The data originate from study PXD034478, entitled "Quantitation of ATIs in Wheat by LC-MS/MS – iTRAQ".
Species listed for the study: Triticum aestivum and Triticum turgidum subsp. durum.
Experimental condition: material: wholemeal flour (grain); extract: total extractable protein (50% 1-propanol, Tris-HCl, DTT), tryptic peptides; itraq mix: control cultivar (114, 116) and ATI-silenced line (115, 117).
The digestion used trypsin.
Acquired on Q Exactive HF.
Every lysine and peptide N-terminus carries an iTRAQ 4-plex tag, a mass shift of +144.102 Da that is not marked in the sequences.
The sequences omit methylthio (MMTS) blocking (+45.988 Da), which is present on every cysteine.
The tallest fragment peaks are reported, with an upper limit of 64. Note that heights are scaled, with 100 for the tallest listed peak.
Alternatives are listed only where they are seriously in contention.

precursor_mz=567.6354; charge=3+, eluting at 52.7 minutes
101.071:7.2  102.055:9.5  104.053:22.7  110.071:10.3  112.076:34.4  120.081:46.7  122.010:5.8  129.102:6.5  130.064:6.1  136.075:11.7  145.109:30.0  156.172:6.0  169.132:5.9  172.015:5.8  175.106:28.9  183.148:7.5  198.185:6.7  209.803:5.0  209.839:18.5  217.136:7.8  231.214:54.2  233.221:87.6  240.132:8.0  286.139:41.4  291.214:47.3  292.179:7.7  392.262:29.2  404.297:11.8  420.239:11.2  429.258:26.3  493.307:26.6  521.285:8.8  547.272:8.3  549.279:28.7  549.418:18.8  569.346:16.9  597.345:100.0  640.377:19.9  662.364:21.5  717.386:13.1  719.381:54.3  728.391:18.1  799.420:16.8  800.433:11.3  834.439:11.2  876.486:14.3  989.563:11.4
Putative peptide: AVGGPAMAFDFTTK, confident
Precursor error: -0.2 ppm; Bond coverage: 8 of 13; Neutral mass: 1699.884 Da; Order taken from the database: A1-G4, P5-A6, F9-D10
Fragment assignments: 104.05 Imm-M; 120.08 Imm-F; 145.11 cleaved tag; 291.21 y1; 392.26 y2; 429.26 b4; 493.31 y3; 597.35 b6; 640.38 y4; 728.39 b7; 799.42 b8